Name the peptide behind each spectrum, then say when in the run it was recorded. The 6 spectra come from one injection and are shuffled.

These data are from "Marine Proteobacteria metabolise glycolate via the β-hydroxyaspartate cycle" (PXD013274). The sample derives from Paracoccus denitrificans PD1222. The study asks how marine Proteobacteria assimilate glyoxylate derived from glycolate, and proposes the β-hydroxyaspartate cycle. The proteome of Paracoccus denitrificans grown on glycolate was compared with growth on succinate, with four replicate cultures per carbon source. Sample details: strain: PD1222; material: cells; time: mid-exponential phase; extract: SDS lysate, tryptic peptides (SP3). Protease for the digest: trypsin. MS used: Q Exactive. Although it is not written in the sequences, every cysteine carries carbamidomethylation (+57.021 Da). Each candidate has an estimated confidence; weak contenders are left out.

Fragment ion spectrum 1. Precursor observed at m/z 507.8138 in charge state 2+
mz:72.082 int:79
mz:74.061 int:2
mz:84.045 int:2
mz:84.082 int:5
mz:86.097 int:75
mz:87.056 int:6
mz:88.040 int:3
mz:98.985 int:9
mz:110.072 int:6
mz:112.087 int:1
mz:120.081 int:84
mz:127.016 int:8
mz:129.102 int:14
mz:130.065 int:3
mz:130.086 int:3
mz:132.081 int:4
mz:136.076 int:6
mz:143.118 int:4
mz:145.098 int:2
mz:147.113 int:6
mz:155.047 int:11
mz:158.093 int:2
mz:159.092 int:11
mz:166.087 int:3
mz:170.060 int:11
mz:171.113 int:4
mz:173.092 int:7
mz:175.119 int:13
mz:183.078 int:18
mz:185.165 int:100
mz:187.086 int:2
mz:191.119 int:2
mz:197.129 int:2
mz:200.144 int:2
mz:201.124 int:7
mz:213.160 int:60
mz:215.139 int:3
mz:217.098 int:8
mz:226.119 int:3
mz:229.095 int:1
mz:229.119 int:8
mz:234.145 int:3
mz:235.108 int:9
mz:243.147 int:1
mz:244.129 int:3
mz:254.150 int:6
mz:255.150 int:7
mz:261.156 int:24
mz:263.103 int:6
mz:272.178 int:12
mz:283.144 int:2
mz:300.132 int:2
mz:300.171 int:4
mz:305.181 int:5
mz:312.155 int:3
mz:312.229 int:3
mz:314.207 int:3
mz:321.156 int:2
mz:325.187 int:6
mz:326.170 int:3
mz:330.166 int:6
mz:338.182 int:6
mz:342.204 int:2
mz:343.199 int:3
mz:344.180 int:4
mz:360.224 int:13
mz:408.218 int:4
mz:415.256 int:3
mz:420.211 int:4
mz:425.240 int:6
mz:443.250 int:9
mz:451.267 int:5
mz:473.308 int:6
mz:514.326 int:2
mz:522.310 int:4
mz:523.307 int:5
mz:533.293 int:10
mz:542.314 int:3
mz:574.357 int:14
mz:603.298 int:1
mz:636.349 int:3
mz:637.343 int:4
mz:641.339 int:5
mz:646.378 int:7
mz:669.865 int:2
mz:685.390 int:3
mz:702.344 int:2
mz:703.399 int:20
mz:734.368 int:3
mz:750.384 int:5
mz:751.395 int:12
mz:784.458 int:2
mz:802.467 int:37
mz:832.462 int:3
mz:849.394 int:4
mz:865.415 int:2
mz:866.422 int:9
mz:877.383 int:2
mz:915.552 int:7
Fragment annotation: 147.11 (y1 +K) | 261.16 (y2 +N) | 360.22 (y3 +V) | 473.31 (y4 +L) | 574.36 (y5 +T) | 703.40 (y6 +E) | 802.47 (y7 +V) | 915.55 (y8 +L) | 213.16 (b2 +VL) | 312.23 (b3 +V) | 542.31 (b5 +ET) | 129.10 (y1-H2O) | 130.09 (y1-NH3) | 243.15 (y2-H2O) | 244.13 (y2-NH3) | 343.20 (y3-NH3) | 685.39 (y6-H2O) | 784.46 (y7-H2O) | 185.17 (a2) | 514.33 (a5) | 197.13 (internal TL-H2O) | 201.12 (internal VE-CO) | 215.14 (internal TL) | 229.12 (internal VE) | 312.16 (internal VET-H2O) | 314.21 (internal TLV) | 326.17 (internal ETL-H2O) | 330.17 (internal VET) | 342.20 (internal LVE) | 344.18 (internal ETL) | 443.25 (internal LVET) | 72.08 (imm(V)) | 74.06 (imm(T)) | 84.05 (imm(E-H2O)) | 84.08 (imm(K-NH3)) | 86.10 (imm(L/I)) | 87.06 (imm(N))
Sequence: VLVETLVNK - firm, 99%
tR = 52.3 min

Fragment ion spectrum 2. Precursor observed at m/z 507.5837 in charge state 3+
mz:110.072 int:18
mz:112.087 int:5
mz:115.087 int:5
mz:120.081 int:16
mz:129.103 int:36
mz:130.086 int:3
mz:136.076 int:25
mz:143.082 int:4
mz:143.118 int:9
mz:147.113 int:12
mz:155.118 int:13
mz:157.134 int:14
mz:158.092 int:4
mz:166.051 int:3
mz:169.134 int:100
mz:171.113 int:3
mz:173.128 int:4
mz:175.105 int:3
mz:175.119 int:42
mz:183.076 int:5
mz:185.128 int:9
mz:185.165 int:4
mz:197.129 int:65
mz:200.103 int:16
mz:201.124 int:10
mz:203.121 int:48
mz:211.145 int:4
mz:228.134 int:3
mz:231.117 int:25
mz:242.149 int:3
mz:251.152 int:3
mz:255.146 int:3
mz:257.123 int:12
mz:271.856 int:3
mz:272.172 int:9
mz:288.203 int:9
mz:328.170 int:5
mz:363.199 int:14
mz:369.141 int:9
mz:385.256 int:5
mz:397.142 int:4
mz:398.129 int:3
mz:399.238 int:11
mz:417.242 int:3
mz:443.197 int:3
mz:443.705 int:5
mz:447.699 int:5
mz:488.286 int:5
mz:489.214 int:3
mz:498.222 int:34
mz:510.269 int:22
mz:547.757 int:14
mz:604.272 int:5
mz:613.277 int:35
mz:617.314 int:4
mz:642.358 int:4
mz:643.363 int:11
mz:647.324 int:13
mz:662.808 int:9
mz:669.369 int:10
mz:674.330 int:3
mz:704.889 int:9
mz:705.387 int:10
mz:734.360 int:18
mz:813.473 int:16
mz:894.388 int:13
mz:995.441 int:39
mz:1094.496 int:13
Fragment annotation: 175.12 (y1 +R) | 363.20 (y3 +ST) | 510.27 (y4 +F) | 647.32 (y5 +H) | 734.36 (y6 +S) | 894.39 (y7 +C) | 447.70 (y7++) | 995.44 (y8 +T) | 498.22 (y8++) | 1094.50 (y9 +V) | 547.76 (y9++) | 613.28 (y10++ +M) | 662.81 (y11++ +V) | 197.13 (b2 +VP) | 158.09 (y1-NH3) | 489.21 (y8-H2O++) | 604.27 (y10-H2O++) | 169.13 (a2) | 173.13 (internal VT-CO) | 201.12 (internal VT) | 203.12 (internal VM-CO) | 231.12 (internal VM) | 328.17 (internal PVM) | 110.07 (imm(H)) | 112.09 (imm(R-NH3)) | 120.08 (imm(F))
Sequence: VPVMVTCSHFSTR - firm, 99%
tR = 43.7 min

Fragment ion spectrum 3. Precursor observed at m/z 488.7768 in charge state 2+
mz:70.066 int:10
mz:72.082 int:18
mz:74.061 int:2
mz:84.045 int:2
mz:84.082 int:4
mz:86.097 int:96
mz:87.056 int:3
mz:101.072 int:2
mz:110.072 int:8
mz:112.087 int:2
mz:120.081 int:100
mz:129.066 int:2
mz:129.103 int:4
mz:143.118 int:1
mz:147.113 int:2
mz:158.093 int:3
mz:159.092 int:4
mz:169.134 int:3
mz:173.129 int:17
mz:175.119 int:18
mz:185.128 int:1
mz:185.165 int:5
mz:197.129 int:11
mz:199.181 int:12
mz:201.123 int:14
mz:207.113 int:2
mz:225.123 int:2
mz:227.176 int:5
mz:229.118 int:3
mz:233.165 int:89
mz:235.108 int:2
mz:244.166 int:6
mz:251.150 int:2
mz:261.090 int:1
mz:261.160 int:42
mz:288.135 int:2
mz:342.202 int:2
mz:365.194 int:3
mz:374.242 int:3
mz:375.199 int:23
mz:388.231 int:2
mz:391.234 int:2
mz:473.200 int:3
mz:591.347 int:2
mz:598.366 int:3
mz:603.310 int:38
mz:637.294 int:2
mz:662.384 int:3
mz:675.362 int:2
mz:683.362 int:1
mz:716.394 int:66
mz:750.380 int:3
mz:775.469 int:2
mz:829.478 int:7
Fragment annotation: 175.12 (y1 +R) | 375.20 (y3 +AE) | 603.31 (y5 +LD) | 716.39 (y6 +L) | 829.48 (y7 +L) | 261.16 (b2 +FL) | 374.24 (b3 +L) | 158.09 (y1-NH3) | 473.20 (y4-NH3) | 233.17 (a2) | 199.18 (internal LL-CO) | 201.12 (internal LD-CO) | 227.18 (internal LL) | 229.12 (internal LD) | 342.20 (internal LLD) | 84.05 (imm(E-H2O)) | 86.10 (imm(L/I)) | 112.09 (imm(R-NH3)) | 120.08 (imm(F))
Sequence: FLLLDAER - firm, 99%
tR = 74.3 min

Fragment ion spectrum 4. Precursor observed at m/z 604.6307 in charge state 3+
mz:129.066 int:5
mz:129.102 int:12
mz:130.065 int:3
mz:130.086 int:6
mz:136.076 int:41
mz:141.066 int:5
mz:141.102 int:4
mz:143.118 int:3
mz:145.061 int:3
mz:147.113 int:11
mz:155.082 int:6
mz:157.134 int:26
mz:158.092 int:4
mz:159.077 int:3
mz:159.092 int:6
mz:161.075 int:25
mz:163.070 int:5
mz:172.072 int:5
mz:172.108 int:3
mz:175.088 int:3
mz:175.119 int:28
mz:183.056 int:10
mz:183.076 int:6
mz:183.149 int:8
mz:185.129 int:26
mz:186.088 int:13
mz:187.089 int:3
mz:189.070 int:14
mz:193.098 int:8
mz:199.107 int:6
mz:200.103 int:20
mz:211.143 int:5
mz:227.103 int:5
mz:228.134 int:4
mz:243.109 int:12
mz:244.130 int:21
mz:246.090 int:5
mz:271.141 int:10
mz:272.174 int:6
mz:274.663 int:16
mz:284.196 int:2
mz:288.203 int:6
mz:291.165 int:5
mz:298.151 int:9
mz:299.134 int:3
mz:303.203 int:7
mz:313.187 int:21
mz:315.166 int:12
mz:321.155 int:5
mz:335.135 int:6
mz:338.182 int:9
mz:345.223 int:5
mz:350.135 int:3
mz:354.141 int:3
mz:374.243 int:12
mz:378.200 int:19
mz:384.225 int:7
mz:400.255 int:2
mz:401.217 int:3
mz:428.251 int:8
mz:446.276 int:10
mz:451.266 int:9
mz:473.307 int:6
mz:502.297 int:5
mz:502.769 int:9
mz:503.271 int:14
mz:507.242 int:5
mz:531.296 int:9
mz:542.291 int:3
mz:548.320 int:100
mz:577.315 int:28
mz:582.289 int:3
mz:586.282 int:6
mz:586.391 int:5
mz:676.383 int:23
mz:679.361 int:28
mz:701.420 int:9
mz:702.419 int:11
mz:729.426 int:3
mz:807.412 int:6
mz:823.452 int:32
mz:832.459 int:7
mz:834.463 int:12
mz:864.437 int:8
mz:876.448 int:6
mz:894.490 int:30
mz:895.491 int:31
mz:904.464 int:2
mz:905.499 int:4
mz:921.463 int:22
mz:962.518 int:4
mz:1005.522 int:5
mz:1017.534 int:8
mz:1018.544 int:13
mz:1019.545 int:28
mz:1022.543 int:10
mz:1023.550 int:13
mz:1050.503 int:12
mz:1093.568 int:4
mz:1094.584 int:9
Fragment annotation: 175.12 (y1 +R) | 338.18 (y2 +Y) | 451.27 (y3 +L) | 548.32 (y4 +P) | 274.66 (y4++) | 679.36 (y5 +M) | 807.41 (y6 +Q) | 864.44 (y7 +G) | 921.46 (y8 +G) | 1050.50 (y9 +E) | 145.06 (b2 +SG) | 244.13 (b3 +V) | 315.17 (b4 +A) | 428.25 (b5 +L) | 542.29 (b6 +N) | 158.09 (y1-NH3) | 321.16 (y2-NH3) | 531.30 (y4-NH3) | 582.29 (b7-NH3) | 400.26 (a5) | 228.13 (internal GVA) | 243.11 (internal GGQ) | 284.20 (internal VAL) | 335.14 (internal NGY) | 350.14 (internal GYE) | 136.08 (imm(Y))
Sequence: SGVALNGYEGGQMPLYR - firm, 99%
Probably mixed in: IAQAFVMTGIR/2 at m/z 603.84, with 185.13 (b2) | 288.20 (y2) | 313.19 (b3) | 345.22 (y3) | 384.23 (b4) | 446.28 (y4) | 577.32 (y5) | 676.38 (y6) | 823.45 (y7) | 894.49 (y8) | 1022.54 (y9)
tR = 69.7 min

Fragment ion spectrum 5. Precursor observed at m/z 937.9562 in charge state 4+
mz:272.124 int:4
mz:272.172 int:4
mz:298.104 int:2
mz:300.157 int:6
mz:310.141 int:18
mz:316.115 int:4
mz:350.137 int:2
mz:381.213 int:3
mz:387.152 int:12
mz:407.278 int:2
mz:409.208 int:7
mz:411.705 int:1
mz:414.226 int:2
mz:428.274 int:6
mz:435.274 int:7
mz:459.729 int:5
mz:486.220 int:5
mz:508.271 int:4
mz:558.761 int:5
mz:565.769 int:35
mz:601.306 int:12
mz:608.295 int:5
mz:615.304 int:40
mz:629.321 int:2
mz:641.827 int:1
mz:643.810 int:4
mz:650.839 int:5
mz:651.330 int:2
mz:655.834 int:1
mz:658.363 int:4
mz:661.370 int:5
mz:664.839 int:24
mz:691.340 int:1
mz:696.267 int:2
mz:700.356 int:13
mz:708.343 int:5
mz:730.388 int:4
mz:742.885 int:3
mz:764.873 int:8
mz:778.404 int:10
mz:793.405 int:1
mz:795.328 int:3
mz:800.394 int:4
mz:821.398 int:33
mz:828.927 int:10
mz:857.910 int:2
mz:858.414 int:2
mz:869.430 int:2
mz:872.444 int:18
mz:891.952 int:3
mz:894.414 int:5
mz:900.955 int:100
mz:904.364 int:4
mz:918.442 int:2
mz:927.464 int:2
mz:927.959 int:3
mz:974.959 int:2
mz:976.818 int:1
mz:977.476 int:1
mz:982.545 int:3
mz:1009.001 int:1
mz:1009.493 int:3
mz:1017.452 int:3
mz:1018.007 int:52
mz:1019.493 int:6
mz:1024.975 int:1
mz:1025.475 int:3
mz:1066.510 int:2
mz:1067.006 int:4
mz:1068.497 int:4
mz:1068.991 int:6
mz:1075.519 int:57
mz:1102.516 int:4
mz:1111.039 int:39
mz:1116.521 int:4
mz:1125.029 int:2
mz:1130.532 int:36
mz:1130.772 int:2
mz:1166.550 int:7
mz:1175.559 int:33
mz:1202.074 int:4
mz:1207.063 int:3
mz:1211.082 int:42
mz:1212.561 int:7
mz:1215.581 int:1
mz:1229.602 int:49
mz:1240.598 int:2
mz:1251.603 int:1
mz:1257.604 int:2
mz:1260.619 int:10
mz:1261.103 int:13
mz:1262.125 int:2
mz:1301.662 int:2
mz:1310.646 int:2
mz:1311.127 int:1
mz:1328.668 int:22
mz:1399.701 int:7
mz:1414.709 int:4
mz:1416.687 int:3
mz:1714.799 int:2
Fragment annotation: 272.17 (y2 +PR) | 428.27 (y3 +R) | 658.36 (y5 +TE) | 629.32 (y10++) | 742.89 (y12++ +NI) | 778.40 (y13++ +A) | 828.93 (y14++ +T) | 872.44 (y15++ +S) | 900.96 (y16++ +G) | 1018.01 (y18++ +YA) | 1075.52 (y19++ +D) | 1111.04 (y20++ +A) | 1175.56 (y21++ +E) | 1211.08 (y22++ +A) | 1260.62 (y23++ +V) | 976.82 (y27+++) | 435.27 (b4) | 661.37 (b6 +PE) | 821.40 (b7 +C) | 459.73 (b8++ +P) | 1130.53 (b10 +PD) | 565.77 (b10++) | 1229.60 (b11 +V) | 615.30 (b11++) | 1328.67 (b12 +V) | 664.84 (b12++) | 1399.70 (b13 +A) | 700.36 (b13++) | 764.87 (b14++ +E) | 800.39 (b15++ +A) | 1714.80 (b16 +D) | 857.91 (b16++) | 974.96 (b18++ +YA) | 1240.60 (y10-NH3) | 891.95 (y16-H2O++) | 927.46 (y17-H2O++) | 927.96 (y17-NH3++) | 1009.00 (y18-H2O++) | 1009.49 (y18-NH3++) | 1066.51 (y19-H2O++) | 1067.01 (y19-NH3++) | 1102.52 (y20-NH3++) | 1166.55 (y21-H2O++) | 1202.07 (y22-H2O++) | 1251.60 (y23-H2O++) | 655.83 (b12-H2O++) | 407.28 (a4) | 793.41 (a7) | 272.12 (internal AEA) | 298.10 (internal EAD-H2O) | 300.16 (internal VAE) | 310.14 (internal PPD) | 316.12 (internal EAD) | 350.14 (internal ADY) | 387.15 (internal AEAD) | 409.21 (internal PPDV) | 696.27 (internal PECPPD) | 858.41 (b16++ iso1)
Sequence: IIAHPECPPDVVAEADYAGSTANIQGWVETERPR - firm, 99%
tR = 89.4 min

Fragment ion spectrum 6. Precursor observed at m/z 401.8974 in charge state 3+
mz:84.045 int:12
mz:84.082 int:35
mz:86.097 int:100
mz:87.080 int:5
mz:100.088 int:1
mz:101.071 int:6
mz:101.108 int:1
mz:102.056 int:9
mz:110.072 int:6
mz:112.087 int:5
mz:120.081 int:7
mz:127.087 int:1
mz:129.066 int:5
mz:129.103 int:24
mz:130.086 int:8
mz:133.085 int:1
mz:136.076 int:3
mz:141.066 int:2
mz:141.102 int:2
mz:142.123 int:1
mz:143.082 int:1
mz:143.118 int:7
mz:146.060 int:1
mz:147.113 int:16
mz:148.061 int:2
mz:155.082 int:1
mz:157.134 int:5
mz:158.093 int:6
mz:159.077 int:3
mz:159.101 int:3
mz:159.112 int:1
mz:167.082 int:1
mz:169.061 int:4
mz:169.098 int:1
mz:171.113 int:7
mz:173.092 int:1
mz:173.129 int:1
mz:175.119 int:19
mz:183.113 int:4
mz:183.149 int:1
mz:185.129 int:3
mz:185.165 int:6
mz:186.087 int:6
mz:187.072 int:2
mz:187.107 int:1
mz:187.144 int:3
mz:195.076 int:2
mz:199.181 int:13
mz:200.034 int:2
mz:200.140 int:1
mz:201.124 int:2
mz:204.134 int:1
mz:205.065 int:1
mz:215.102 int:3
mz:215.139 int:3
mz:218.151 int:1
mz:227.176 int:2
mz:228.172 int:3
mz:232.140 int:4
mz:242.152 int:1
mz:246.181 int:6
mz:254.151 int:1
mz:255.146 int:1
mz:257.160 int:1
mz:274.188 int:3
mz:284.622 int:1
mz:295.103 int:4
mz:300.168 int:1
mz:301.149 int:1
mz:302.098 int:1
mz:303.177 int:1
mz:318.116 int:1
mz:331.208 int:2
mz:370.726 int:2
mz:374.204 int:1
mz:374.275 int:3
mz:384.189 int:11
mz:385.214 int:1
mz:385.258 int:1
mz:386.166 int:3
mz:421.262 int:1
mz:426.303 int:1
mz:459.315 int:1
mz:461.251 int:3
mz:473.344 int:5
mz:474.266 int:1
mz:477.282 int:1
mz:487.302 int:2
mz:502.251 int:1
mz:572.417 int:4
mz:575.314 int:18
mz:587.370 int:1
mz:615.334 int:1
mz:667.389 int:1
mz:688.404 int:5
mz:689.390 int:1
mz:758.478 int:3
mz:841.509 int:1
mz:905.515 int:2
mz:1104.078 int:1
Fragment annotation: 147.11 (y1 +K) | 246.18 (y2 +V) | 374.28 (y3 +K) | 473.34 (y4 +V) | 572.42 (y5 +V) | 758.48 (y7 +GE) | 905.52 (y8 +M[Oxidation]) | 171.11 (b2 +LG) | 129.10 (y1-H2O) | 130.09 (y1-NH3) | 228.17 (y2-H2O) | 841.51 (y8-CH4SO) | 143.12 (a2) | 84.05 (imm(E-H2O)) | 84.08 (imm(K-NH3)) | 86.10 (imm(L/I)) | 101.07 (imm(Q)) | 101.11 (imm(K)) | 102.06 (imm(E))
Sequence: LGQM[Oxidation]GEVVKVK - firm, 99%
tR = 35.4 min